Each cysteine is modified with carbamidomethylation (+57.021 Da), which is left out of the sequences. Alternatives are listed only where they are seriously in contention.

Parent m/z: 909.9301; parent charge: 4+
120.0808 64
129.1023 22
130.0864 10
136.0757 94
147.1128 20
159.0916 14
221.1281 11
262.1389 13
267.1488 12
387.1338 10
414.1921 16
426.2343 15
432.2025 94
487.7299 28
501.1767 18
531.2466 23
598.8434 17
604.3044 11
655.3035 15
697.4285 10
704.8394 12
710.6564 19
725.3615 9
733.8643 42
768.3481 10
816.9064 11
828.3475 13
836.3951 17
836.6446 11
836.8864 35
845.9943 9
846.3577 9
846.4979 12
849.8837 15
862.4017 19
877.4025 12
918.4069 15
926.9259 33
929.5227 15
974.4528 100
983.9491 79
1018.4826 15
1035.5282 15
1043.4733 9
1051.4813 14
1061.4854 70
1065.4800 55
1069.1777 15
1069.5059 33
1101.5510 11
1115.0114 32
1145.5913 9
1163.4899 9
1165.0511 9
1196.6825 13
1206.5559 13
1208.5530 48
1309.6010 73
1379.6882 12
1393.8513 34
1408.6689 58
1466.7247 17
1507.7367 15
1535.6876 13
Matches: {"FFHPEARFISFSPCENYVVTFSPTGDRGEDK": "near certain, 99%"}
Mods: only the fixed ones
Calculated mass: 3635.6780 Da
Mass error: +3.7 ppm
Intensity explained: 76%
Bond coverage: 18 of 30
Organism: Trichoplusia ni
Precursor neutral mass: 3635.691 Da
Order not shown by the fragments: P4-I9, S10-F11, P13-C14, T24-D26, R27-E29
What each peak is:
- 120.0808: Imm-F
- 129.1023: y1-H2O
- 130.0864: y1-NH3
- 136.0757: Imm-Y
- 147.1128: y1
- 262.1389: y2
- 267.1488: a2
- 387.1338: int(PCE)
- 414.1921: b3-H2O
- 432.2025: b3
- 487.7299: y9^2
- 501.1767: int(PCEN)
- 531.2466: y10^2
- 604.3044: y5
- 655.3035: y12^2
- 704.8394: y13^2
- 710.6564: b17^3
- 733.8643: b12^2
- 836.3951: y29^4
- 836.6446: y29^4 M+1
- 862.4017: b14^2
- 877.4025: y8
- 918.4069: b15-NH3^2
- 926.9259: b15^2
- 974.4528: y9
- 983.9491: b16^2
- 1043.4733: y10-H2O
- 1061.4854: y10
- 1065.4800: b17^2
- 1115.0114: b18^2
- 1145.5913: b9
- 1206.5559: b20-NH3^2
- 1208.5530: y11
- 1309.6010: y12
- 1379.6882: b11
- 1408.6689: y13
- 1466.7247: b12
- 1507.7367: y14

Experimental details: Sample organism: Trichoplusia ni. Experimental condition: strain: High Five cells; material: purified recombinant human UBR4/KCMF1/CALM1 complex with copurified insect proteins; extract: HisTrap affinity and size-exclusion purification. Digestion protease: trypsin. Fragmentation was carried out by HCD, with Orbitrap Exploris 480 as the instrument.